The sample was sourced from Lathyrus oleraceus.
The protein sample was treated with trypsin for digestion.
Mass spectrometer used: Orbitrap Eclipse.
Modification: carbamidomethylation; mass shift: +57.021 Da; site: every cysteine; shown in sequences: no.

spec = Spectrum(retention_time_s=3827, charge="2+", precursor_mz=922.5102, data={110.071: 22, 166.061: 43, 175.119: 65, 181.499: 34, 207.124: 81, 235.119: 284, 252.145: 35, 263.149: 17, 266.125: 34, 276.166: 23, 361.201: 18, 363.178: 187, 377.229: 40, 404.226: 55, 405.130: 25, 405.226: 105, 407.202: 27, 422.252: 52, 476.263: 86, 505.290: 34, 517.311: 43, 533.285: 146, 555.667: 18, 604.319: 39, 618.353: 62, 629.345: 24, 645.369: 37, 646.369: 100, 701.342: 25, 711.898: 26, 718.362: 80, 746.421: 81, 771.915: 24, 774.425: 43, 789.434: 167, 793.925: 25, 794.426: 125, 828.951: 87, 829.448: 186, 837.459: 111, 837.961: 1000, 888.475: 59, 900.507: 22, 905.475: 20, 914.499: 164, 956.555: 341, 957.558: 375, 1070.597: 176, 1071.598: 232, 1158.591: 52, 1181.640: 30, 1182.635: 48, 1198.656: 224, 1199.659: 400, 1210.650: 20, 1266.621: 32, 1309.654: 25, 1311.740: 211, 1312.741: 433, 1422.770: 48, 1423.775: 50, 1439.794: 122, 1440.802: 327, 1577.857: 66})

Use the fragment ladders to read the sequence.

The neutral mass is 1843.006 Da for the 2+ precursor at m/z 922.5102.

y ladder (C-terminus first), start = water + proton (19.018):
y1 175.119: +156.101 = R
y2 276.166: +101.047 = T
y3 404.226: +128.060 = Q
y4 517.311: +113.085 = L/I
y5 645.369: +128.058 = Q
y6 746.421: +101.052 = T
y8 956.555: +210.134 = a mass that would fit L/I + P
y9 1070.597: +114.042 = N
y10 1198.656: +128.059 = Q
y11 1311.740: +113.084 = L/I
y12 1439.794: +128.054 = Q
Spacing between the final y ion and MH+: 404.22 = unidentified residues

With a proton (1.007) as the starting point, the b ladder from the N-terminus reads:
b(n) 405.226: +404.219 = unidentified residues
b(n) 533.285: +128.059 = Q
b(n) 646.369: +113.084 = L/I
b(n) 774.425: +128.056 = Q
b(n) 888.475: +114.050 = N
b(n) 1199.659: +311.184 = unidentified residues
b(n) 1440.802: +241.143 = a mass that would fit L/I + Q
From the end of the b ladder to the whole peptide (MH+, less water): 385.20 = unidentified residues

Result: {404.219}QLQN{210.134}TQLQTR, incomplete where a mass is shown. L = Leu or Ile.

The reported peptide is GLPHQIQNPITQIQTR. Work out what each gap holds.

GLPH weighs 404.217, for the gap of 404.219.
PI weighs 210.137, for the gap of 210.134.
The whole peptide comes to 1843.006 Da, against 1843.006 measured.

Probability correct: 0.99
Peak annotations: immonium H = 110.071 | y1 = 175.119 | internal PH-CO = 207.124 | internal PH = 235.119 | internal HQ = 266.125 | y2 = 276.166 | internal PHQ = 363.178 | a4 = 377.229 | y3 = 404.226 | b4 = 405.226 | internal LPHQ = 476.263 | a5 = 505.290 | y4 = 517.311 | b5 = 533.285 | internal PHQIQ = 604.319 | b6-NH3 = 629.345 | y5 = 645.369 | b6 = 646.369 | b13-H2O++ = 711.898 | internal PHQIQN = 718.362 | y6 = 746.421 | b7 = 774.425 | y14-NH3++ = 828.951 | y14++ = 837.459 | b8 = 888.475 | y8 = 956.555 | y8 13C = 957.558 | y9 = 1070.597 | y9 13C = 1071.598 | b11-H2O = 1181.640 | b11-NH3 = 1182.635 | y10 = 1198.656 | b11 = 1199.659 | y11 = 1311.740 | b13-NH3 = 1423.775 | y12 = 1439.794 | b13 = 1440.802